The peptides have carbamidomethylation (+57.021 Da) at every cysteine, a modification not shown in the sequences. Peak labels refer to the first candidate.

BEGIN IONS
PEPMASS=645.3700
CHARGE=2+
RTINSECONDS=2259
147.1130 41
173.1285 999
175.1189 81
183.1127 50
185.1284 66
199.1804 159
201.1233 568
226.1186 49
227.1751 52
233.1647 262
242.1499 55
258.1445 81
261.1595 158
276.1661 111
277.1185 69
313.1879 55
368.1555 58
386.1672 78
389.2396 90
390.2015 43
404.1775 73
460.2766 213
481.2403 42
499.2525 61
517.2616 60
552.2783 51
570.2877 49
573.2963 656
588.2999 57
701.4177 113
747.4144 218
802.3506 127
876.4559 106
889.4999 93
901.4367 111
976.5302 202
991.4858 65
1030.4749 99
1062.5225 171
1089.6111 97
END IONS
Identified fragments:
m/z 147.11: y1 +K
m/z 389.24: y3 +LE
m/z 460.28: y4 +A
m/z 701.42: y7 +GAI
m/z 889.50: y9 +ST
m/z 976.53: y10 +S
m/z 1089.61: y11 +I
m/z 201.12: b2 +TV
m/z 258.14: y2-H2O
m/z 183.11: b2-H2O
m/z 173.13: a2
m/z 185.13: internal AI
m/z 242.15: internal GAI
m/z 313.19: internal GAIA
Candidates, best first:
* TVISSTGAIALEK (very high, 99%)
Elemental formula: C56H100N14O20
Monoisotopic mass: 1288.7238 Da
Share of listed intensity explained: 47%
From protein: Dihydrolipoyl dehydrogenase (MMYC01_204952, A0A175W4E2)
Organism: Madurella mycetomatis
Observed mass: 1288.725 Da
Probable second peptide in the scan: LFEVGGDPAETR [z=2] - y1 175.12, b2 261.16, y2 276.17, b3 390.20, y5 573.30, y9 901.44, y10 1030.47

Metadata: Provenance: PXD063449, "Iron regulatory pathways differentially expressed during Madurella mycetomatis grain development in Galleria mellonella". Sampled organism(s): Madurella mycetomatis. Sample conditions: strain: MM55; material: mycelia; treatment: iron limitation; time: 7 days; medium: iron-deplete yeast nitrogen base with glucose and glutamine, pH 6.5; extract: SDS lysate, FASP tryptic digest. Digestion protease: trypsin. For these measurements the instrument was Q Exactive and fragmentation was done by HCD.